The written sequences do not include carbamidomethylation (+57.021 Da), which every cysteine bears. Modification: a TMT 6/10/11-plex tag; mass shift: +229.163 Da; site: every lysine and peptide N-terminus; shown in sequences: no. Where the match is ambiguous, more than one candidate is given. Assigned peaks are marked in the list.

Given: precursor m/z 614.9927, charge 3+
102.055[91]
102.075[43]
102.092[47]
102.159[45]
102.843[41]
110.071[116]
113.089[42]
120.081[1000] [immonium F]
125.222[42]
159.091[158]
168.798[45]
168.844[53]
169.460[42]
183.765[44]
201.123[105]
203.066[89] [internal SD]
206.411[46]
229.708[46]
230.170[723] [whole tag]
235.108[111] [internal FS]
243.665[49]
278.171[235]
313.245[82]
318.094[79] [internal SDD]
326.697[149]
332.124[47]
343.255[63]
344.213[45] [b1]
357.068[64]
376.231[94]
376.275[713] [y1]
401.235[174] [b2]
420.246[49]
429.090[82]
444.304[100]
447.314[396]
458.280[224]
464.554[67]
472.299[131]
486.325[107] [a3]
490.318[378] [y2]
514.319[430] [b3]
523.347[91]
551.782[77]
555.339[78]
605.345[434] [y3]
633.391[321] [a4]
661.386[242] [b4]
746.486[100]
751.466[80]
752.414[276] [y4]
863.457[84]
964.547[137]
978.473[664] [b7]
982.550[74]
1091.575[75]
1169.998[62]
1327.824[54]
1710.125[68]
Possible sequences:
#1 NGIFSDDIFDNK	very strong, 99%
Modifications: only the fixed ones
Theoretical neutral mass: 1841.9565 Da
Bond coverage: 9 of 11
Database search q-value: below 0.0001
Taxon: Rattus norvegicus
Residues the ladder does not order: S5-D7

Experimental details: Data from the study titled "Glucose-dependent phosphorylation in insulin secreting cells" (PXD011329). This one is from Rattus norvegicus. The sample: strain: INS-1E; material: cell lysate; medium: Krebs-Ringer bicarbonate HEPES buffer; multiplexed conditions: high glucose 16.7 mM and low glucose 2.5 mM at 5, 30 and 60 min. Proteins were cut into peptides with trypsin. Instrument: LTQ Orbitrap Elite.